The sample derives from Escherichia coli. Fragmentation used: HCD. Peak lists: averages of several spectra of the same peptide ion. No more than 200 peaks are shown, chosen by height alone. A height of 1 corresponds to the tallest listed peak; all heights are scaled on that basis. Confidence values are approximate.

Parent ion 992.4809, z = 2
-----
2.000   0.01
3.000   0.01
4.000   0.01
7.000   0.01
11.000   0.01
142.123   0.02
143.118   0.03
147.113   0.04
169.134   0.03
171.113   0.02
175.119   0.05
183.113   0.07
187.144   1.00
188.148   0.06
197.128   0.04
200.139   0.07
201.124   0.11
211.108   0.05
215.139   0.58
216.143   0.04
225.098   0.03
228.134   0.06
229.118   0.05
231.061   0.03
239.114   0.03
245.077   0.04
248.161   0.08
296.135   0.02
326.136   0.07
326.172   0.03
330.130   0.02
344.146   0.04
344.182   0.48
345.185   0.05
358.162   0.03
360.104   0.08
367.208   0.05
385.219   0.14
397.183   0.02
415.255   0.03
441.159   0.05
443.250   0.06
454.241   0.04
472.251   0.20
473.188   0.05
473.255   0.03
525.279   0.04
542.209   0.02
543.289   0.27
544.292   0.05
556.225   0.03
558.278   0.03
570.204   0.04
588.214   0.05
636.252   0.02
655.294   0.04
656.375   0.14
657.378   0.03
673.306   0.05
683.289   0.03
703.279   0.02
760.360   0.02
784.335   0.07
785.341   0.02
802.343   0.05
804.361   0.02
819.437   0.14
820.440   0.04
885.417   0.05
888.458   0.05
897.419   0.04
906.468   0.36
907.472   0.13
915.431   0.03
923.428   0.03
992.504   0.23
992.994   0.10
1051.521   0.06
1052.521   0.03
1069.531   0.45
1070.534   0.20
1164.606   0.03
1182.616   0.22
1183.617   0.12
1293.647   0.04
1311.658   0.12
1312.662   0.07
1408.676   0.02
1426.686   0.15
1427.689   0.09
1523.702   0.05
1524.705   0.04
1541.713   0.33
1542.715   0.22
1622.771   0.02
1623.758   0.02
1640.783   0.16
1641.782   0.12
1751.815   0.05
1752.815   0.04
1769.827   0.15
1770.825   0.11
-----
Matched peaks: 147.113 = y1+; 187.144 = a2+; 188.148 = a2+ isotope; 197.128 = b2-H2O+; 201.124 = internal EV-CO; 211.108 = internal EV-H2O; 215.139 = b2+; 216.143 = b2+ isotope; 225.098 = internal SH; 229.118 = internal EV; 231.061 = internal DD; 239.114 = internal HT; 245.077 = internal DE; 248.161 = y2+; 296.135 = internal ASH; 326.136 = internal EVD-H2O; 326.172 = b3-H2O+; 330.130 = internal VDD; 344.146 = internal EVD; 344.182 = b3+; 345.185 = b3+ isotope; 358.162 = internal DEL; 360.104 = internal DDE; 367.208 = y3-H2O+; 385.219 = y3+; 397.183 = internal ASHT; 415.255 = a4+; 443.250 = b4+; 454.241 = y4-H2O+; 472.251 = y4+; 473.188 = internal DDEL; 473.255 = y4+ isotope; 525.279 = y5-H2O+; 543.289 = y5+; 544.292 = y5+ isotope; 558.278 = b5+; 655.294 = b6-H2O+; 656.375 = y6+; 657.378 = y6+ isotope; 673.306 = b6+; 784.335 = b7-H2O+; 785.341 = b7-H2O+ isotope; 802.343 = b7+; 819.437 = y7+; 820.440 = y7+ isotope; 885.417 = y15++; 888.458 = y8-H2O+; 897.419 = b8-H2O+; 906.468 = y8+; 907.472 = y8+ isotope; 915.431 = b8+; 1051.521 = y9-H2O+; 1052.521 = y9-H2O+ isotope; 1069.531 = y9+; 1070.534 = y9+ isotope; 1164.606 = y10-H2O+; 1182.616 = y10+; 1183.617 = y10+ isotope; 1293.647 = y11-H2O+; 1311.658 = y11+; 1312.662 = y11+ isotope; 1408.676 = y12-H2O+; 1426.686 = y12+; 1427.689 = y12+ isotope; 1523.702 = y13-H2O+; 1524.705 = y13-H2O+ isotope; 1541.713 = y13+; 1542.715 = y13+ isotope; 1622.771 = y14-H2O+; 1623.758 = y14-H2O+ isotope; 1640.783 = y14+; 1641.782 = y14+ isotope; 1751.815 = y15-H2O+; 1752.815 = y15-H2O+ isotope; 1769.827 = y15+; 1770.825 = y15+ isotope
Candidate sequences: {"TIEVDDELYSYIASHTK": 0.99}
Mods: none; Molecular formula: C88H134N20O32; Calculated mass: 1982.9473 Da; Backbone bonds with an ion: 15 of 16; Organism: Escherichia coli